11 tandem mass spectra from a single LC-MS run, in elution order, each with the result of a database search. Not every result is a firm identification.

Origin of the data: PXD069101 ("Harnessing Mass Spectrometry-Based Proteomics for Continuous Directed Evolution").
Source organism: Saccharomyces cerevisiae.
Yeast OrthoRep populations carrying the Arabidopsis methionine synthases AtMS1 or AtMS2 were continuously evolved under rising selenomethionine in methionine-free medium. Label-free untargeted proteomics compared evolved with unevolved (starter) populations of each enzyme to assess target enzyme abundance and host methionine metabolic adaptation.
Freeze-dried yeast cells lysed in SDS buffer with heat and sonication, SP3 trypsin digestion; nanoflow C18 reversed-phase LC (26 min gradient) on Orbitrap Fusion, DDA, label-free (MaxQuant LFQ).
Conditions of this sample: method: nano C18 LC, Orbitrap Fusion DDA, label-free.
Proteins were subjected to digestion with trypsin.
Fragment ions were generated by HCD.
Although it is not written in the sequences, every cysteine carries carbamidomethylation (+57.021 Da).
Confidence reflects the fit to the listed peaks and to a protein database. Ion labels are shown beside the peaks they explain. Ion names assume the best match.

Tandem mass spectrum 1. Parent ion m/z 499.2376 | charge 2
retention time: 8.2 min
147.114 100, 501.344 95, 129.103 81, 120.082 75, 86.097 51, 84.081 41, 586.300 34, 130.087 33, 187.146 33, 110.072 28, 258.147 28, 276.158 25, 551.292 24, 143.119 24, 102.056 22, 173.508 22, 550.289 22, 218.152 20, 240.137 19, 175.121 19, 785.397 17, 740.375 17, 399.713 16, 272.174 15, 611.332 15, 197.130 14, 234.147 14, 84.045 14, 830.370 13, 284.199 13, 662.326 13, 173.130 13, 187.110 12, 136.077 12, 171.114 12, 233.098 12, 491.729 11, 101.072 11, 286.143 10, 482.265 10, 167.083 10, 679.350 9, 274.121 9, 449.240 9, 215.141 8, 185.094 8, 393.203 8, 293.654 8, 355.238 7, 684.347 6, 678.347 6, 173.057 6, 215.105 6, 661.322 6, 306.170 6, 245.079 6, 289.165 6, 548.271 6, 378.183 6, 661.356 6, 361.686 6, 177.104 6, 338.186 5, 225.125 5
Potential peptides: no reliable match

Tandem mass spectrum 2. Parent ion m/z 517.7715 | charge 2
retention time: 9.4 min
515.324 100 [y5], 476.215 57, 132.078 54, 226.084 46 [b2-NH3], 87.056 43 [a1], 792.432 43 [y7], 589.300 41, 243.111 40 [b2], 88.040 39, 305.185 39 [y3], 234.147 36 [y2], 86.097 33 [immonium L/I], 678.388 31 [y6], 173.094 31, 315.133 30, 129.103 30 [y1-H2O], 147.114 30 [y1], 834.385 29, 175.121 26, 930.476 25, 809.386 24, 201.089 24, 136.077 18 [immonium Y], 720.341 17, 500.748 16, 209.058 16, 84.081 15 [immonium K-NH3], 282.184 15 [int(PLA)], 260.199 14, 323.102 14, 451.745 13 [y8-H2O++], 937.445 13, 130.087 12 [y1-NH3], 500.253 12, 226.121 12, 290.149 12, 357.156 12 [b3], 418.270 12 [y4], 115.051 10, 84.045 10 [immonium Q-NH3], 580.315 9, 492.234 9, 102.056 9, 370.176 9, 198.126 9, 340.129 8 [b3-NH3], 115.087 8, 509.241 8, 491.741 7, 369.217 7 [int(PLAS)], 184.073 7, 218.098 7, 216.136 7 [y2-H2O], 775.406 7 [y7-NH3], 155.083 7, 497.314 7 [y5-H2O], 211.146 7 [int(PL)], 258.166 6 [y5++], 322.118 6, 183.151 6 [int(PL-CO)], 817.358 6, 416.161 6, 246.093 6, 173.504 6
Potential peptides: {"NQNYPLASK": "99%"}
Looks chimeric with: AENMIGEDR [z=2] - y1 (175.12), b2 (201.09), y2 (290.15), b3 (315.13), y4 (476.22), y5 (589.30), y6 (720.34), y7 (834.39)

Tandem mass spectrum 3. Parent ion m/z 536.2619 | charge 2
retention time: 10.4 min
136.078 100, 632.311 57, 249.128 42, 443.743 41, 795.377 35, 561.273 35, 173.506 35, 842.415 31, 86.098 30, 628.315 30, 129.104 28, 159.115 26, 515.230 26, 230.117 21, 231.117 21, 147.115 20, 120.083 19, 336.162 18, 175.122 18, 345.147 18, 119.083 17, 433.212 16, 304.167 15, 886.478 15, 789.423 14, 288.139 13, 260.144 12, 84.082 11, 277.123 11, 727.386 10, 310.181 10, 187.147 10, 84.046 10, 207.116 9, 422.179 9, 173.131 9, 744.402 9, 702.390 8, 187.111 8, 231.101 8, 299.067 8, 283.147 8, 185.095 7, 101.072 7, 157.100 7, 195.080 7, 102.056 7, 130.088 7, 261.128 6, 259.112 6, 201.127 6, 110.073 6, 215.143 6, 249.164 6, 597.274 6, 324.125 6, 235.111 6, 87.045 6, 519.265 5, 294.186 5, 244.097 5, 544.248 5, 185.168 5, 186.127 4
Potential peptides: unknown

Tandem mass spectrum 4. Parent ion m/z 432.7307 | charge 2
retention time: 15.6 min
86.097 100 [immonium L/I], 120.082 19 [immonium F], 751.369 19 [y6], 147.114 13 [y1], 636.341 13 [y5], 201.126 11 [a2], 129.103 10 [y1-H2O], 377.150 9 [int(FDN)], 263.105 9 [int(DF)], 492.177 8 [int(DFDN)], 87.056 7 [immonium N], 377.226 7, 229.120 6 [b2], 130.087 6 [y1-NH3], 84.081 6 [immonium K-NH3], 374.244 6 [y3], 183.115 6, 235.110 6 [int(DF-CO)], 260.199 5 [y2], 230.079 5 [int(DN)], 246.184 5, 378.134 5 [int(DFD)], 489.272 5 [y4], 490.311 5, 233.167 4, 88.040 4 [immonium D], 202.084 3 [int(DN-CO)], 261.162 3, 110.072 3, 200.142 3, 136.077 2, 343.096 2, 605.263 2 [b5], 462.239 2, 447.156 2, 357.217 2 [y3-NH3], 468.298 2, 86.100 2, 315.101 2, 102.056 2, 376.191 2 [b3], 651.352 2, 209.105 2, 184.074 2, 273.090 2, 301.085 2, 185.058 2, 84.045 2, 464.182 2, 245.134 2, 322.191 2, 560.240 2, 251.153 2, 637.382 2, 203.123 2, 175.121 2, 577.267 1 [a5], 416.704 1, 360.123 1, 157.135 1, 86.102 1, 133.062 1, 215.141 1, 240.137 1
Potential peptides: {"IDFDNIK": "99%"}

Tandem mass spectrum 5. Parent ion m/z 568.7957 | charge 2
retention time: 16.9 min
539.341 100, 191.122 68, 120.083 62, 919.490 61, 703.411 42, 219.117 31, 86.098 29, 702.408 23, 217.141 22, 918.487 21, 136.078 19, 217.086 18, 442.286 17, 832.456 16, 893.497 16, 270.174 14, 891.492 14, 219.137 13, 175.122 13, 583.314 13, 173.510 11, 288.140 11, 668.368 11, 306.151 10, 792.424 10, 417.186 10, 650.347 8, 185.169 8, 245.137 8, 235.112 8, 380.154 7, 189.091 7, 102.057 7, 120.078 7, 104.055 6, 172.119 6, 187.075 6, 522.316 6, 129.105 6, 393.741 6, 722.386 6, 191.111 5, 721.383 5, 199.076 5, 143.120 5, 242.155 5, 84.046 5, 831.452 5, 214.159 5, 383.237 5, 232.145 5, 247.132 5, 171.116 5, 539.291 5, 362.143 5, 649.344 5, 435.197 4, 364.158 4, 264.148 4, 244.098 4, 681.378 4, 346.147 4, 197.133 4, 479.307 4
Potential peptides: none found

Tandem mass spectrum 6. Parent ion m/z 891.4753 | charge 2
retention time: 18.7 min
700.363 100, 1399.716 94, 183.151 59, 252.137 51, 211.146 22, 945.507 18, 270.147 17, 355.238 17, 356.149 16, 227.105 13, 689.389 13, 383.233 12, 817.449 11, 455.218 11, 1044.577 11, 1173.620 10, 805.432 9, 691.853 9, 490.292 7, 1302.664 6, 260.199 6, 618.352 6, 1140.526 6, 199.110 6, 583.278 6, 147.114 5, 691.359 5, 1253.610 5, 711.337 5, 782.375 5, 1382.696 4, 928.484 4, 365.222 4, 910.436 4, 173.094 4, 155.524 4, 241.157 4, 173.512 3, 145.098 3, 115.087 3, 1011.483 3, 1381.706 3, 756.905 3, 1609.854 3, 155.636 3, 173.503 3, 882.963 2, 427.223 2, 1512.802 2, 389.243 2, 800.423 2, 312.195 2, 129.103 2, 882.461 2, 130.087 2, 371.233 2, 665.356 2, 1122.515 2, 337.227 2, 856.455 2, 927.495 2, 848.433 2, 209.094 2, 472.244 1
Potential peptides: not identified

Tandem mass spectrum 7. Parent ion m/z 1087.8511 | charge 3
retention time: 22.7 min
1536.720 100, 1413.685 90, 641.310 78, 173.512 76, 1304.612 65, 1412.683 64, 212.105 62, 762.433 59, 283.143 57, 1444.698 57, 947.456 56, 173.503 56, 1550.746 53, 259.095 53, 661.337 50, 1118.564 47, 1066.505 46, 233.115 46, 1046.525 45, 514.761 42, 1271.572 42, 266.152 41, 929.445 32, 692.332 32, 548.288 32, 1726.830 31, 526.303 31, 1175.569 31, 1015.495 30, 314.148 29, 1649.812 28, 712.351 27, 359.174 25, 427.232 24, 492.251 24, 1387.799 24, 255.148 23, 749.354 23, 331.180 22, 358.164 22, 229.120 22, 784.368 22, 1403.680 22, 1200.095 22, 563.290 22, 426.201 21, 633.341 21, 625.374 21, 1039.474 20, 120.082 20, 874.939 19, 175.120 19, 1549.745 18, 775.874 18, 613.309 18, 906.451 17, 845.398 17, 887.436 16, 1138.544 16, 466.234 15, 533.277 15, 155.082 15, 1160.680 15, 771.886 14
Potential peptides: no peptide assigned

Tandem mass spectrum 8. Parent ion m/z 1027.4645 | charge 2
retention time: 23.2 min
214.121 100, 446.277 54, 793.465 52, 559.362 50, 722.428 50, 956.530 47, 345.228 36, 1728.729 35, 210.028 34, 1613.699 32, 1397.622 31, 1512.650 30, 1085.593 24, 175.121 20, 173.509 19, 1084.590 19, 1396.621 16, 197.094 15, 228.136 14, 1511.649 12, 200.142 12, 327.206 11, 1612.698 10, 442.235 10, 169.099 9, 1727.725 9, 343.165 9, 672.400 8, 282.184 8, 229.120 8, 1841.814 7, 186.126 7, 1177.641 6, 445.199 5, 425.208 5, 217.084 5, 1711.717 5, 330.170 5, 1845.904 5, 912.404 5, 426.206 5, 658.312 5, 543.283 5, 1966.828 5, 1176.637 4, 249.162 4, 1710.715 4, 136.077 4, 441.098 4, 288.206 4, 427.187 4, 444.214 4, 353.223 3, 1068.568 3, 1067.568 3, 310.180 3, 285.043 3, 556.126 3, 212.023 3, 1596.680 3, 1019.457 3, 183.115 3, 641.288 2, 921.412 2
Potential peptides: unknown

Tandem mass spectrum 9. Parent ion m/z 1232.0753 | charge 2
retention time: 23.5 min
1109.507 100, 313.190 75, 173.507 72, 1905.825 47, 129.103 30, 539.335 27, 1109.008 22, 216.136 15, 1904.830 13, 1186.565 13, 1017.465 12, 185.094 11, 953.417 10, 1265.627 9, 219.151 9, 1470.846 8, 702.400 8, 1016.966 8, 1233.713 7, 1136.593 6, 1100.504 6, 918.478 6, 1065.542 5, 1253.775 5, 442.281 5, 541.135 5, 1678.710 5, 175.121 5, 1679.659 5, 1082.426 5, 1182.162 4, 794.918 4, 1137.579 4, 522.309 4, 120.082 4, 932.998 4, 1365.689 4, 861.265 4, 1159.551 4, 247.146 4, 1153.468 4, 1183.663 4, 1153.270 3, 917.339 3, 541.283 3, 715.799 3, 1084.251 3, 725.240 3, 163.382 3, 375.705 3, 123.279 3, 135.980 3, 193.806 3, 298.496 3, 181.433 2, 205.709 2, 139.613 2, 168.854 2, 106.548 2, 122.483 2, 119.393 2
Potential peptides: no reliable match

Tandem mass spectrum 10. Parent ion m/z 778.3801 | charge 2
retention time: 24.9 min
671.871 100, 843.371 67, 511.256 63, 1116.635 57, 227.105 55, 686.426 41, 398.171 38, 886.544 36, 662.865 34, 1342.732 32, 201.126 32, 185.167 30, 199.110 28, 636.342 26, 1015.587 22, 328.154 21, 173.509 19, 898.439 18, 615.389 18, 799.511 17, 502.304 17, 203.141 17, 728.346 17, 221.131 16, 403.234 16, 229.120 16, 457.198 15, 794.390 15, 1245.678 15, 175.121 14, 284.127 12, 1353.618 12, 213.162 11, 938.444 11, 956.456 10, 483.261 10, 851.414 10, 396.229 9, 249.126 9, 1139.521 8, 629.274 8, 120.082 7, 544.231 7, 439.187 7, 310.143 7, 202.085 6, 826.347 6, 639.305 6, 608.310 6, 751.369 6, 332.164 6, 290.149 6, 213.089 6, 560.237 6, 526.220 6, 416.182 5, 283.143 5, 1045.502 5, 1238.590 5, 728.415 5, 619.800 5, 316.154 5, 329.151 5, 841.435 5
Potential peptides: unassigned

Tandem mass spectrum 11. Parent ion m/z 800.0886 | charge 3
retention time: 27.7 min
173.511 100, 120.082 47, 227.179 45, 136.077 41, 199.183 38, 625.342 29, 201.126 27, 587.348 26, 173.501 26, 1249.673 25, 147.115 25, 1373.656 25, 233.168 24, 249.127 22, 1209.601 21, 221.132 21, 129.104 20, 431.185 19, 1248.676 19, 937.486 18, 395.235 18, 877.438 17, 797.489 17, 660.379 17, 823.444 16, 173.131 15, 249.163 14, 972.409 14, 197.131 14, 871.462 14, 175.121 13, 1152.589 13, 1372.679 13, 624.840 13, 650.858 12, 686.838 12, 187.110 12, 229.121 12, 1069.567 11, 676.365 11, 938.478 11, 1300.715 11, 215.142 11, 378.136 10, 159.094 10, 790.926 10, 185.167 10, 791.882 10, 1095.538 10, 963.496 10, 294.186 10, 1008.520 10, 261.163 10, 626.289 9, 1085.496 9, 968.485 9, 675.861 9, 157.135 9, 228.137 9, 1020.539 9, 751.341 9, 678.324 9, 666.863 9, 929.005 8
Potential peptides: none found